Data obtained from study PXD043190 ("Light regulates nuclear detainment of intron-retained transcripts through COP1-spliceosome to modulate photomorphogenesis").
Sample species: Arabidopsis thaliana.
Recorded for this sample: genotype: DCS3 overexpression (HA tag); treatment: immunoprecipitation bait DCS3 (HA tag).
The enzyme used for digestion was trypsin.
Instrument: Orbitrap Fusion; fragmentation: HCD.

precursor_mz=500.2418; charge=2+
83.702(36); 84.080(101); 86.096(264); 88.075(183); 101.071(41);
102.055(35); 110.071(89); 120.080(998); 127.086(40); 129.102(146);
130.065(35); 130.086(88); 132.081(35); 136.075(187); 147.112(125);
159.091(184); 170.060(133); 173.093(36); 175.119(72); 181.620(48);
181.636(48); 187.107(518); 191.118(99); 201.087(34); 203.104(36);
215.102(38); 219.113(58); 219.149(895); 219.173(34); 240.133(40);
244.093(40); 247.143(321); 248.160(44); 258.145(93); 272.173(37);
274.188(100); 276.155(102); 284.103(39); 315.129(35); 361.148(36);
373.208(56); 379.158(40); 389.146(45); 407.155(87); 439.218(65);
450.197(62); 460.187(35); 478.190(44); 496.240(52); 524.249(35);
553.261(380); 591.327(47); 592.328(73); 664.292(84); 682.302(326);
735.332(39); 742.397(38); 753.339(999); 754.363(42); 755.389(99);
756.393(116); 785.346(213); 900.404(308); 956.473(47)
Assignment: VFAEGGYEK - secure, 99%
Modified residues: none
Formula: C46H66N10O15
Monoisotopic mass: 998.4709 Da
Share of listed intensity explained: 65%
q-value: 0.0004
Measured neutral mass: 998.469 Da
Peak annotations:
753.339,y(7)
120.080,immonium F
219.149,a(2)
553.261,y(5)
682.302,y(6)
247.143,b(2)
900.404,y(8)
136.075,immonium Y
129.102,y(1)-H2O
147.112,y(1)
276.155,y(2)
84.080,immonium K-NH3
191.118,int(FA-CO)
258.145,y(2)-H2O
130.086,y(1)-NH3
407.155,int(EGGY)
664.292,y(6)-H2O
439.218,y(3)
219.113,int(FA)
496.240,y(4)
244.093,int(EGG)
735.332,y(7)-H2O
173.093,int(AE-CO)
315.129,int(AEGG)
102.055,immonium E
201.087,int(AE)